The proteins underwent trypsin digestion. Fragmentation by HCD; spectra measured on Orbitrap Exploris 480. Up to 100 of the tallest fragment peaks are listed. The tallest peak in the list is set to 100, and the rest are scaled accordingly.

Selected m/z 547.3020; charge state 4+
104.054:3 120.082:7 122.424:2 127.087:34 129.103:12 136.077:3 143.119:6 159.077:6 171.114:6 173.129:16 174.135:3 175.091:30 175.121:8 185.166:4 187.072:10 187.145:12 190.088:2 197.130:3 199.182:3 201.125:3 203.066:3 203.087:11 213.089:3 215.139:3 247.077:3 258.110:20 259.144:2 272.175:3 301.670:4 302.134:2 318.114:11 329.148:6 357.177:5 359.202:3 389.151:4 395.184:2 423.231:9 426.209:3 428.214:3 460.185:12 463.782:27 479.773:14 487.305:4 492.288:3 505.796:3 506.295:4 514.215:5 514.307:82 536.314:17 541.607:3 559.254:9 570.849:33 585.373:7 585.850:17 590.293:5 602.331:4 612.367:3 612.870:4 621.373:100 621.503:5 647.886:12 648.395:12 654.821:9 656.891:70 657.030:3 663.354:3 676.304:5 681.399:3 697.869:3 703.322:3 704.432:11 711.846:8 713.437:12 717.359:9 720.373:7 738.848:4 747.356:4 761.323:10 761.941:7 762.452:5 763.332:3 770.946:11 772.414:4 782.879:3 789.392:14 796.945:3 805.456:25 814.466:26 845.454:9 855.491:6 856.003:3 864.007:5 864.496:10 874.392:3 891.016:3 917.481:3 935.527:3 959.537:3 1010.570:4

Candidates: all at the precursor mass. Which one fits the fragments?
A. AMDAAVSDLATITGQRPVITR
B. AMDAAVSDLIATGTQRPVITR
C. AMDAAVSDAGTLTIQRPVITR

A
In terms of matched b and y ions, the counts are 18 for A, 15 for B and 13 for C.

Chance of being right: 0.90
Peak labels:
175.12 y1
585.37 y5
463.78 y8^2+
514.31 y9^2+
570.85 y10^2+
621.37 y11^2+
656.89 y12^2+
713.44 y13^2+
770.95 y14^2+
814.47 y15^2+
864.01 y16^2+
203.09 b2
318.11 b3
389.15 b4
460.19 b5
559.25 b6
761.32 b8
874.39 b9
259.14 y2-17
1010.57 y9-17
505.80 y9-17^2+
612.37 y11-18^2+
612.87 y11-17^2+
647.89 y12-18^2+
704.43 y13-18^2+
761.94 y14-18^2+
805.46 y15-18^2+
855.49 y16-17^2+
891.02 y17-17^2+
175.09 a2
143.12 int(AV-28)
159.08 int(TG)
171.11 int(AV)
187.07 int(DA)
187.15 int(TI-28)
197.13 int(PV)
203.07 int(SD)
215.14 int(TI)
247.08 int(MD)
258.11 int(DAA)
302.13 int(VSD)
357.18 int(DAAV)
104.05 immonium M
Probably mixed in: RPDGSYIKFDENAAVIIKDDKSPR, 5+, precursor 547.69. Ions: y2 272.18, b4 426.21, y4 487.31, y5 602.33, b6 676.30, y6 717.36, b7 789.39, y7 845.45